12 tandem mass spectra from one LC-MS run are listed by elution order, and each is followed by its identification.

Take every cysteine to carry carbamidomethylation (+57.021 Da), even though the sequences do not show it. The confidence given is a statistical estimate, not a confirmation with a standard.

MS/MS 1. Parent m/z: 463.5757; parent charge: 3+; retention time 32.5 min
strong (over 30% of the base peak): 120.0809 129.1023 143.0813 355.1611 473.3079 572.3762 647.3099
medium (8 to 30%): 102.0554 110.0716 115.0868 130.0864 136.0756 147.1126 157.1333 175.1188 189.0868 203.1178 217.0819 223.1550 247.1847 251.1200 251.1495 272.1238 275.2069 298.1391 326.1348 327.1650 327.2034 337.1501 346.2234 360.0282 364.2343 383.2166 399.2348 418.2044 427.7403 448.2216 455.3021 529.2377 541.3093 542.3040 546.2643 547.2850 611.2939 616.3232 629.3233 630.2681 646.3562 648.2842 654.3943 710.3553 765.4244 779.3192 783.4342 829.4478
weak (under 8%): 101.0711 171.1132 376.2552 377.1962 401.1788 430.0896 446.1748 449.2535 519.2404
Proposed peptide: KLENGSITQNER [strong, 90%]
Error: -0.2 ppm
Explained intensity: 14%
Marked peaks: [(175.1188, "y1"), (418.2044, "y3"), (546.2643, "y4"), (647.3099, "y5"), (629.3233, "b6"), (401.1788, "y3-NH3"), (529.2377, "y4-NH3"), (101.0711, "Imm-Q"), (102.0554, "Imm-E")]
Likely interfering peptide: AAELGHSLK [z=2] - b2 143.0813, y1 147.1126, b3 272.1238, y5 541.3093, y6 654.3943, y7 783.4342

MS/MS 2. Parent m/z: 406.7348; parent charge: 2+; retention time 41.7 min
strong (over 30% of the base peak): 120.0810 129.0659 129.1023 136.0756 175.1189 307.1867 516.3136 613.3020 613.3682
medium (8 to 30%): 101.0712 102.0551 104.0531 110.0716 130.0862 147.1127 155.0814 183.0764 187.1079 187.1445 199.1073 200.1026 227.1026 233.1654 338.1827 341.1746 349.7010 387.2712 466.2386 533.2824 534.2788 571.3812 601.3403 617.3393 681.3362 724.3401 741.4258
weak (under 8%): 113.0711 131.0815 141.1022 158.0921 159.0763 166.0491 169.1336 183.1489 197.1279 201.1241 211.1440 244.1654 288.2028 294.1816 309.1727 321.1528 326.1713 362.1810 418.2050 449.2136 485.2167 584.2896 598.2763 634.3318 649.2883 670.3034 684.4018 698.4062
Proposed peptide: AGAPEVIR [very strong, 99%]
Error: -0.2 ppm
Explained intensity: 36%
Marked peaks: [(175.1189, "y1"), (288.2028, "y2"), (387.2712, "y3"), (516.3136, "y4"), (613.3682, "y5"), (307.1867, "y5++"), (684.4018, "y6"), (741.4258, "y7"), (129.0659, "b2"), (200.1026, "b3"), (158.0921, "y1-NH3"), (101.0712, "a2"), (326.1713, "internal-PEV"), (102.0551, "Imm-E")]

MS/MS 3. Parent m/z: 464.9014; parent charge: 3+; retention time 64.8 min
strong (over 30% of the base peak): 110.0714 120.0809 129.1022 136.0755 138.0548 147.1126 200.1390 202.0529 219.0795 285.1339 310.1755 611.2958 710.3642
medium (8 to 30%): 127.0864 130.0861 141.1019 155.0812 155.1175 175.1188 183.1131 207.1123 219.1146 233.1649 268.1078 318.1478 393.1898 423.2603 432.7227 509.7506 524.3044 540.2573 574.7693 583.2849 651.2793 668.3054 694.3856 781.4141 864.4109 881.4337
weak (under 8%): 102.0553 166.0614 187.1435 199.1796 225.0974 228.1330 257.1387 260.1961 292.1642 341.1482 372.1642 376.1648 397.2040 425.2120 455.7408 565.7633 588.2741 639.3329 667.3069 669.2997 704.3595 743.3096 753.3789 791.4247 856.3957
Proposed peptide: NIFHQNDTIYK [very strong, 99%]
Error: -0.7 ppm
Explained intensity: 40%
Marked peaks: [(147.1126, "y1"), (310.1755, "y2"), (423.2603, "y3"), (524.3044, "y4"), (639.3329, "y5"), (753.3789, "y6"), (881.4337, "y7"), (509.7506, "y8++"), (583.2849, "y9++"), (228.1330, "b2"), (129.1022, "y1-H2O"), (130.0861, "y1-NH3"), (292.1642, "y2-H2O"), (864.4109, "y7-NH3"), (574.7693, "y9-NH3++"), (200.1390, "a2"), (110.0714, "Imm-H"), (120.0809, "Imm-F"), (136.0755, "Imm-Y")]
Likely interfering peptide: AM[Oxidation]VAFSMR [z=2] - y1 175.1188, b2 219.0795, b3 318.1478, y3 393.1898, y4 540.2573, y5 611.2958, y6 710.3642

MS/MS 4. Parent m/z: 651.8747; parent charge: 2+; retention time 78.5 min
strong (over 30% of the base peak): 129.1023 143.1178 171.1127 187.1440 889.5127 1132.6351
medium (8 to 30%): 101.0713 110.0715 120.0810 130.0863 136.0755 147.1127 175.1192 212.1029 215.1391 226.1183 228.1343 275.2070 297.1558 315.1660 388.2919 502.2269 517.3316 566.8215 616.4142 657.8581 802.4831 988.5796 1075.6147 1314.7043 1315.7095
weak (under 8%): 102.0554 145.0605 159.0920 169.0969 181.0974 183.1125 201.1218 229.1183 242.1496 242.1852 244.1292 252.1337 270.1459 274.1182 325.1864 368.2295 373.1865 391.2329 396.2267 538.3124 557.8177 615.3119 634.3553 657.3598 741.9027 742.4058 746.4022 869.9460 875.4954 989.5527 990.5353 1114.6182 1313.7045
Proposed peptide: AVGSVSWVELKK [very strong, 99%]
Error: +0.4 ppm
Explained intensity: 66%
Marked peaks: [(147.1127, "y1"), (275.2070, "y2"), (388.2919, "y3"), (517.3316, "y4"), (802.4831, "y6"), (889.5127, "y7"), (988.5796, "y8"), (1075.6147, "y9"), (538.3124, "y9++"), (1132.6351, "y10"), (566.8215, "y10++"), (171.1127, "b2"), (228.1343, "b3"), (315.1660, "b4"), (129.1023, "y1-H2O"), (130.0863, "y1-NH3"), (1114.6182, "y10-H2O"), (557.8177, "y10-H2O++"), (297.1558, "b4-H2O"), (396.2267, "b5-H2O"), (143.1178, "a2"), (145.0605, "internal-GS"), (201.1218, "internal-VE-CO"), (226.1183, "internal-VGS-H2O"), (229.1183, "internal-VE"), (242.1852, "internal-LK"), (244.1292, "internal-VGS"), (274.1182, "internal-SW"), (373.1865, "internal-VSW"), (502.2269, "internal-SWVE"), (102.0554, "Imm-E"), (159.0920, "Imm-W")]

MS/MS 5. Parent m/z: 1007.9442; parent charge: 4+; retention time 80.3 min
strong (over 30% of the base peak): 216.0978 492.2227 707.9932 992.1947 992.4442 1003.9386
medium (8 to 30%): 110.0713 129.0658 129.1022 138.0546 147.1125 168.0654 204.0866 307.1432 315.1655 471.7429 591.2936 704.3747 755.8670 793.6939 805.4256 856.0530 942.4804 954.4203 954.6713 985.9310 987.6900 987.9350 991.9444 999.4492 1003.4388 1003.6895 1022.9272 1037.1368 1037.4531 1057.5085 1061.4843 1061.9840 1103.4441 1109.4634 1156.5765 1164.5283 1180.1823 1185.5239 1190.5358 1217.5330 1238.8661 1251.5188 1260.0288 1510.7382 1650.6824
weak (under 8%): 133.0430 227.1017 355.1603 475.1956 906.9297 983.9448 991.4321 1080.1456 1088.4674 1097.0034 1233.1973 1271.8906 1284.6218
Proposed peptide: TNVCGM[Oxidation]IQGTRDDADWAHGDSSQPEQVDHTLVGQCK [very strong, 99%]
Error: -0.2 ppm
Explained intensity: 79%
Marked peaks: [(147.1125, "y1"), (307.1432, "y2"), (492.2227, "y4"), (591.2936, "y5"), (704.3747, "y6"), (805.4256, "y7"), (942.4804, "y8"), (471.7429, "y8++"), (1057.5085, "y9"), (1156.5765, "y10"), (1284.6218, "y11"), (1510.7382, "y13"), (755.8670, "y13++"), (906.9297, "y16++"), (1061.4843, "y19++"), (707.9932, "y19+++"), (1097.0034, "y20++"), (793.6939, "y21+++"), (1037.1368, "y28+++"), (1185.5239, "y32+++"), (1238.8661, "y33+++"), (1271.8906, "y34+++"), (216.0978, "b2"), (315.1655, "b3"), (475.1956, "b4"), (1650.6824, "b15"), (1022.9272, "b18++"), (1260.0288, "b23++"), (991.4321, "b27+++"), (129.1022, "y1-H2O"), (983.9448, "y18-H2O++"), (1217.5330, "b11-NH3"), (991.9444, "prec-CH4SO++++"), (1003.4388, "prec-H2O++++"), (1003.6895, "prec-NH3++++"), (227.1017, "internal-PE"), (355.1603, "internal-QPE"), (110.0713, "Imm-H"), (133.0430, "Imm-C(cam)"), (992.1947, "prec-CH4SO++++ 13C"), (992.4442, "prec-CH4SO++++ 13C2"), (1003.9386, "prec-NH3++++ 13C"), (1061.9840, "y19++ 13C")]

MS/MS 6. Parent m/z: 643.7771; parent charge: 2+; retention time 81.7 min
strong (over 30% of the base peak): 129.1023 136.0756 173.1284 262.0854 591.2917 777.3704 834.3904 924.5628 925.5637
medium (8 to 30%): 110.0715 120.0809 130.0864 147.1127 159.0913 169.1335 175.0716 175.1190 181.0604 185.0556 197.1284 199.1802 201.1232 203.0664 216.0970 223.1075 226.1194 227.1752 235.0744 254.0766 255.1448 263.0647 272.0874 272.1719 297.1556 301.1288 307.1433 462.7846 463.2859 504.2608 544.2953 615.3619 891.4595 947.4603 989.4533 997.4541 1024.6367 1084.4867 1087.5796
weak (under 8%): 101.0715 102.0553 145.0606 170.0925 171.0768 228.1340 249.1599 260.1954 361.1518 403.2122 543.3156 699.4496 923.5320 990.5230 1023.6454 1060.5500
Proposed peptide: DSSYGWSTMPR [very strong, 99%]
Error: -0.1 ppm
Explained intensity: 39%
Marked peaks: [(175.1190, "y1"), (272.1719, "y2"), (403.2122, "y3"), (504.2608, "y4"), (591.2917, "y5"), (777.3704, "y6"), (834.3904, "y7"), (997.4541, "y8"), (1084.4867, "y9"), (203.0664, "b2"), (255.1448, "y2-NH3"), (185.0556, "b2-H2O"), (272.0874, "b3-H2O"), (175.0716, "a2"), (136.0756, "Imm-Y"), (159.0913, "Imm-W")]

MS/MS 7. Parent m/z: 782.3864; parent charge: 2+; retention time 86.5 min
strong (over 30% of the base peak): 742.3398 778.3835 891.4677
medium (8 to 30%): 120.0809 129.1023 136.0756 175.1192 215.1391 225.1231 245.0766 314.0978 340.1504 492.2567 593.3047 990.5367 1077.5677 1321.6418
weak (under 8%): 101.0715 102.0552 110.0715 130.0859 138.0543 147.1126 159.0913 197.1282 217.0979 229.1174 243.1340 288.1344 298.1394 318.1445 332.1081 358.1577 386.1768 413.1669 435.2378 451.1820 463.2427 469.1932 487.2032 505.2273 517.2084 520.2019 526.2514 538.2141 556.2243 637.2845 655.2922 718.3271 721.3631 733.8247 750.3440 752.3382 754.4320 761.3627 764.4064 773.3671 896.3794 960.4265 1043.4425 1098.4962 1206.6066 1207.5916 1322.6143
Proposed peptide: ELDESVLGQTGPYR [very strong, 99%]
Error: +0.4 ppm
Explained intensity: 58%
Marked peaks: [(175.1192, "y1"), (435.2378, "y3"), (492.2567, "y4"), (593.3047, "y5"), (721.3631, "y6"), (778.3835, "y7"), (891.4677, "y8"), (990.5367, "y9"), (1077.5677, "y10"), (1206.6066, "y11"), (1321.6418, "y12"), (243.1340, "b2"), (358.1577, "b3"), (487.2032, "b4"), (761.3627, "y7-NH3"), (225.1231, "b2-H2O"), (340.1504, "b3-H2O"), (469.1932, "b4-H2O"), (556.2243, "b5-H2O"), (655.2922, "b6-H2O"), (102.0552, "a1"), (215.1391, "a2"), (229.1174, "internal-LD"), (245.0766, "internal-DE"), (314.0978, "internal-DES-H2O"), (318.1445, "internal-GPY"), (332.1081, "internal-DES"), (101.0715, "Imm-Q"), (136.0756, "Imm-Y")]

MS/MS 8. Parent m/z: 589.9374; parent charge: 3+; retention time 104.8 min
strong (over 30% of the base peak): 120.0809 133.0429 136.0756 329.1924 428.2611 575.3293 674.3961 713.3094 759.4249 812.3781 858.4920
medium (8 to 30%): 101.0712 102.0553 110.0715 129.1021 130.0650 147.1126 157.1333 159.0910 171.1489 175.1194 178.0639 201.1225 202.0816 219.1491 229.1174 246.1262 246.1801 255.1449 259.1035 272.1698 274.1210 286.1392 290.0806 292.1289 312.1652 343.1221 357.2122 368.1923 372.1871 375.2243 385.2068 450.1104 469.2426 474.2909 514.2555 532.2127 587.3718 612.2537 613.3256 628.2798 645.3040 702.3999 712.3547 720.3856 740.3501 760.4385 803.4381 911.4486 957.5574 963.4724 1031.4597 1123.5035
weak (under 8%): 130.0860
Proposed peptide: NSGLCICCEVFVGPR [very strong, 99%]
Error: +0.1 ppm
Explained intensity: 44%
Marked peaks: [(175.1194, "y1"), (272.1698, "y2"), (329.1924, "y3"), (428.2611, "y4"), (575.3293, "y5"), (674.3961, "y6"), (803.4381, "y7"), (963.4724, "y8"), (1123.5035, "y9"), (202.0816, "b2"), (259.1035, "b3"), (372.1871, "b4"), (532.2127, "b5"), (645.3040, "b6"), (255.1449, "y2-NH3"), (312.1652, "y3-NH3"), (628.2798, "b6-NH3"), (450.1104, "internal-CCE"), (102.0553, "Imm-E"), (120.0809, "Imm-F"), (133.0429, "Imm-C(cam)")]

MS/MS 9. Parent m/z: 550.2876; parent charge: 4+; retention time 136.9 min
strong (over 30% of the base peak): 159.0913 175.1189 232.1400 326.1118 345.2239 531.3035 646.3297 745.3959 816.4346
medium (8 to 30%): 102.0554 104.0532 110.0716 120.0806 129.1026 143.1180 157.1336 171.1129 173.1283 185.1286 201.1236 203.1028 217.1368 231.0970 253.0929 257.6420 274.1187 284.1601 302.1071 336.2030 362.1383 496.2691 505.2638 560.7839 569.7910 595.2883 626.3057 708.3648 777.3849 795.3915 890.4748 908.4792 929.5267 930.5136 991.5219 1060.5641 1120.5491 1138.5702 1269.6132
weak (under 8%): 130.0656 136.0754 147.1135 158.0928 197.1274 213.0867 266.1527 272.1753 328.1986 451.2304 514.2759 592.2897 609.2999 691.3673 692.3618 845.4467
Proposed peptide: VVHDSGLSLTEMIAVDWIGR [very strong, 99%]
Error: +0.5 ppm
Explained intensity: 84%
Marked peaks: [(175.1189, "y1"), (232.1400, "y2"), (345.2239, "y3"), (531.3035, "y4"), (266.1527, "y4++"), (646.3297, "y5"), (745.3959, "y6"), (816.4346, "y7"), (929.5267, "y8"), (1060.5641, "y9"), (336.2030, "b3"), (451.2304, "b4"), (595.2883, "b6"), (708.3648, "b7"), (795.3915, "b8"), (908.4792, "b9"), (505.2638, "b10++"), (1138.5702, "b11"), (569.7910, "b11++"), (1269.6132, "b12"), (158.0928, "y1-NH3"), (328.1986, "y3-NH3"), (514.2759, "y4-NH3"), (257.6420, "y4-NH3++"), (777.3849, "b8-H2O"), (890.4748, "b9-H2O"), (991.5219, "b10-H2O"), (496.2691, "b10-H2O++"), (1120.5491, "b11-H2O"), (560.7839, "b11-H2O++"), (626.3057, "b12-H2O++"), (143.1180, "internal-GL-CO"), (157.1336, "internal-IA-CO"), (171.1129, "internal-GL"), (173.1283, "internal-LS-CO"), (185.1286, "internal-IA"), (201.1236, "internal-LS"), (203.1028, "internal-TE-CO"), (213.0867, "internal-TE-H2O"), (231.0970, "internal-TE"), (253.0929, "internal-HD"), (362.1383, "internal-TEM"), (102.0554, "Imm-E"), (104.0532, "Imm-M"), (110.0716, "Imm-H"), (159.0913, "Imm-W")]

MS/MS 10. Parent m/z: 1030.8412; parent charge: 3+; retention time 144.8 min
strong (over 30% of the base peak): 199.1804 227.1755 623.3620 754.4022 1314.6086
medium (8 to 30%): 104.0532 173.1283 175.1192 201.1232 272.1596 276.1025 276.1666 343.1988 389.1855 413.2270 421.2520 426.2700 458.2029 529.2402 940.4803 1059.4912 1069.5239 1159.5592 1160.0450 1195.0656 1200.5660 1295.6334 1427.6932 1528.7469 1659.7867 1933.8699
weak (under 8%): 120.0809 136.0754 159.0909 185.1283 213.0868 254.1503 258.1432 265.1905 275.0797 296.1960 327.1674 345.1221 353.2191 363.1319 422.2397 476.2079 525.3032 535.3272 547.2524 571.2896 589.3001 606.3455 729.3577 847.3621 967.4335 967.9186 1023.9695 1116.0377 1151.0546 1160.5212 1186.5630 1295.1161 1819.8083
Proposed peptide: LLSGMSLASIAINCMTLNMEWMPIHTR [very strong, 99%]
Error: +0.8 ppm
Explained intensity: 81%
Marked peaks: [(175.1192, "y1"), (276.1666, "y2"), (413.2270, "y3"), (623.3620, "y5"), (754.4022, "y6"), (940.4803, "y7"), (1069.5239, "y8"), (1200.5660, "y9"), (1314.6086, "y10"), (1427.6932, "y11"), (1528.7469, "y12"), (1659.7867, "y13"), (1819.8083, "y14"), (1933.8699, "y15"), (967.4335, "y15++"), (1023.9695, "y16++"), (1059.4912, "y17++"), (1116.0377, "y18++"), (1159.5592, "y19++"), (1195.0656, "y20++"), (1295.1161, "y22++"), (227.1755, "b2"), (589.3001, "b6"), (606.3455, "y5-NH3"), (1186.5630, "y20-NH3++"), (296.1960, "b3-H2O"), (353.2191, "b4-H2O"), (571.2896, "b6-H2O"), (199.1804, "a2"), (173.1283, "internal-LS-CO"), (185.1283, "internal-LA"), (201.1232, "internal-LS"), (254.1503, "internal-SLA-H2O"), (258.1432, "internal-LSG"), (272.1596, "internal-SLA"), (275.0797, "internal-NC"), (276.1025, "internal-SGM"), (343.1988, "internal-ASIA"), (363.1319, "internal-SGMS"), (389.1855, "internal-LSGM"), (104.0532, "Imm-M"), (159.0909, "Imm-W")]

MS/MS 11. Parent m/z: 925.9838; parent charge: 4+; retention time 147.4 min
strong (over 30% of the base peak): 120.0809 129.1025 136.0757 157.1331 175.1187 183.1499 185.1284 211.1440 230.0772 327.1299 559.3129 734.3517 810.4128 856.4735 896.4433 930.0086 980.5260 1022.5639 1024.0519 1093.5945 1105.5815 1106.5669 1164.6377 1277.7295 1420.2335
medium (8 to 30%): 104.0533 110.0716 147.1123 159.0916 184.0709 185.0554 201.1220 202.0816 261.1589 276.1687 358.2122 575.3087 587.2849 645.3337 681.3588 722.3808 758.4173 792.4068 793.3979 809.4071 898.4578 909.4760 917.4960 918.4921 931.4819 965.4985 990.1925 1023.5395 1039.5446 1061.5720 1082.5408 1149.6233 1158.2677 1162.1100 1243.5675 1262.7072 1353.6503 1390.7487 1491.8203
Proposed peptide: NDPLFFKPGSQFLYSTFGYTLLAAIVERASGYK [very strong, 99%]
Error: +2.3 ppm
Explained intensity: 68%
Marked peaks: [(147.1123, "y1"), (681.3588, "y6"), (810.4128, "y7"), (909.4760, "y8"), (1022.5639, "y9"), (1093.5945, "y10"), (1164.6377, "y11"), (1277.7295, "y12"), (856.4735, "y16++"), (930.0086, "y17++"), (980.5260, "y18++"), (1024.0519, "y19++"), (1105.5815, "y20++"), (1162.1100, "y21++"), (1420.2335, "y26++"), (230.0772, "b2"), (327.1299, "b3"), (587.2849, "b5"), (734.3517, "b6"), (129.1025, "y1-H2O"), (792.4068, "y7-H2O"), (793.3979, "y7-NH3"), (202.0816, "a2"), (157.1331, "internal-LA-CO"), (183.1499, "internal-PL-CO"), (185.1284, "internal-LA"), (211.1440, "internal-PL"), (261.1589, "internal-LF"), (276.1687, "internal-FK"), (358.2122, "internal-PLF"), (120.0809, "Imm-F"), (136.0757, "Imm-Y")]

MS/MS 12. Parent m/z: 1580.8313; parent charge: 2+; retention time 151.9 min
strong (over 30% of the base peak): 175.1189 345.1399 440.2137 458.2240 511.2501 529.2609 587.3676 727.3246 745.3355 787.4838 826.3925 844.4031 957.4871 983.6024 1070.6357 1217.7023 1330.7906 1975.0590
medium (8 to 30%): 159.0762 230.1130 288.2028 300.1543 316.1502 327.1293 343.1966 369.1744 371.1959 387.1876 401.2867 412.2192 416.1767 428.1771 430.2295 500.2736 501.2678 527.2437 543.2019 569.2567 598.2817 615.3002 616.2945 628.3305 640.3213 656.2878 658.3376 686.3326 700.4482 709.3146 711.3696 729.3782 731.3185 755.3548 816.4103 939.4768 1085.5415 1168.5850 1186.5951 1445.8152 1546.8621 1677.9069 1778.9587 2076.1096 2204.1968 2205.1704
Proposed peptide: SAADIASEVLQTPVTMTDLFSPVSIWLLR [very strong, 99%]
Error: -1.4 ppm
Explained intensity: 81%
Marked peaks: [(175.1189, "y1"), (288.2028, "y2"), (401.2867, "y3"), (587.3676, "y4"), (700.4482, "y5"), (787.4838, "y6"), (983.6024, "y8"), (1070.6357, "y9"), (1217.7023, "y10"), (1330.7906, "y11"), (1445.8152, "y12"), (1546.8621, "y13"), (1677.9069, "y14"), (1778.9587, "y15"), (1975.0590, "y17"), (2076.1096, "y18"), (159.0762, "b2"), (230.1130, "b3"), (345.1399, "b4"), (458.2240, "b5"), (529.2609, "b6"), (616.2945, "b7"), (745.3355, "b8"), (844.4031, "b9"), (957.4871, "b10"), (1085.5415, "b11"), (1186.5951, "b12"), (327.1293, "b4-H2O"), (440.2137, "b5-H2O"), (511.2501, "b6-H2O"), (598.2817, "b7-H2O"), (727.3246, "b8-H2O"), (826.3925, "b9-H2O"), (939.4768, "b10-H2O"), (1168.5850, "b12-H2O"), (430.2295, "a5"), (501.2678, "a6"), (816.4103, "a9"), (300.1543, "internal-ADI"), (316.1502, "internal-SEV"), (343.1966, "internal-LQT"), (387.1876, "internal-DIAS")]

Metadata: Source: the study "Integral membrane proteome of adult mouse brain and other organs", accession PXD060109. The sample material stems from Mus musculus. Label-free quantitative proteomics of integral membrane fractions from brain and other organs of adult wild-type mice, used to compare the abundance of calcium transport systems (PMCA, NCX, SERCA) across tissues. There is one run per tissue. Digestion enzyme: trypsin.